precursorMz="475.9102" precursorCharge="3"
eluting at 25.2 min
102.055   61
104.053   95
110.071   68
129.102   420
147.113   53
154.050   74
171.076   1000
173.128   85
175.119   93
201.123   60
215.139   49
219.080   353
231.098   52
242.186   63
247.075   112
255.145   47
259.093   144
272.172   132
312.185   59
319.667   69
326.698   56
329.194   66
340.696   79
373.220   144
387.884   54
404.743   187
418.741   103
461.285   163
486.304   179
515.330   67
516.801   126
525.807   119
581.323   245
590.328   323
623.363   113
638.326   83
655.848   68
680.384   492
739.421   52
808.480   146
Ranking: {"N(+0.98)MEELKGHLTPR": "99%"}
Formula: C60H100N18O20S; Monoisotopic mass: 1424.7082 Da; Cleavages seen: 11 of 11; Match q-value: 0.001; Protein: Apolipoprotein A-IV (Apoa4, P06728); Residues: 193-204; Observed mass: 1424.709 Da; Order taken from the database: none
Ion assignments:
102.055  immonium E
104.053  immonium M
110.071  immonium H
175.119  y1
215.139  int LT
219.080  a2
231.098  int EE-CO
242.186  int LK
247.075  b2
255.145  y2-NH3
259.093  int EE
272.172  y2
312.185  y5(2+)
340.696  y6(2+)
373.220  y3
404.743  y7(2+)
461.285  y8(2+)
486.304  y4
516.801  y9-H2O(2+)
525.807  y9(2+)
581.323  y10-H2O(2+)
590.328  y10(2+)
623.363  y5
655.848  y11(2+)
680.384  y6
808.480  y7

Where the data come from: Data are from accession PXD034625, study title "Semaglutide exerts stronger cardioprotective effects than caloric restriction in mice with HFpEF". This one is from Mus musculus. Sample details: material: blood plasma. The digest was prepared with trypsin. Peptides were fragmented with HCD.